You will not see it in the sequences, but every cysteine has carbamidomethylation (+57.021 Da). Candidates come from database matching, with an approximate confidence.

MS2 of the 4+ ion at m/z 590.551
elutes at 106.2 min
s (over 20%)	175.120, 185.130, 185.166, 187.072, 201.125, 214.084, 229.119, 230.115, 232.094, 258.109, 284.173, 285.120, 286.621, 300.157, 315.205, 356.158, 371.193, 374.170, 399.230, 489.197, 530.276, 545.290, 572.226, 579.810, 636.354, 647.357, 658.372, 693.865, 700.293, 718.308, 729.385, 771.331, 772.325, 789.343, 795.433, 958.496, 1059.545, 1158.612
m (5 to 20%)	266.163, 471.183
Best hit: SGSAADTQAIADIVTYHLNFHK
Match confidence: high, 99%
Also possible: n/a
Modified residues: none
Molecular formula: C104H159N29O34
Calculated monoisotopic mass: 2358.1604 Da
Share of listed intensity explained: 85%
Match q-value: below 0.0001
Protein match: proteasome endopeptidase complex (101745852, A0A8R2AJY8)
Protein's organism: Bombyx mori
Assignments: internal AI 185.130; internal AD 187.072; internal VT 201.125; b(3)-H2O 214.084; internal DI 229.119; internal TQ 230.115; b(3) 232.094; internal AAD 258.109; y(2)-H2O 266.163; y(2) 284.173; b(4)-H2O 285.120; internal IAD 300.157; b(5)-H2O 356.158; internal AIAD 371.193; b(5) 374.170; b(6)-H2O 471.183; b(6) 489.197; y(8)++ 530.276; y(4) 545.290; y(9)++ 579.810; y(10)++ 636.354; y(5) 658.372; y(11)++ 693.865; b(8)-H2O 700.293; b(8) 718.308; y(12)++ 729.385; b(9)-H2O 771.331; b(9) 789.343; y(6) 795.433; y(7) 958.496; y(8) 1059.545; y(9) 1158.612

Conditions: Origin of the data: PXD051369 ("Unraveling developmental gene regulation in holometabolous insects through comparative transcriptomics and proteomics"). The biological material was derived from Bombyx mori. The sample: material: whole animal; time: egg, freshly laid (white); stage: egg. Proteolytic enzyme: trypsin. The measurements used Orbitrap Exploris 480 as the mass spectrometer and HCD for fragmentation.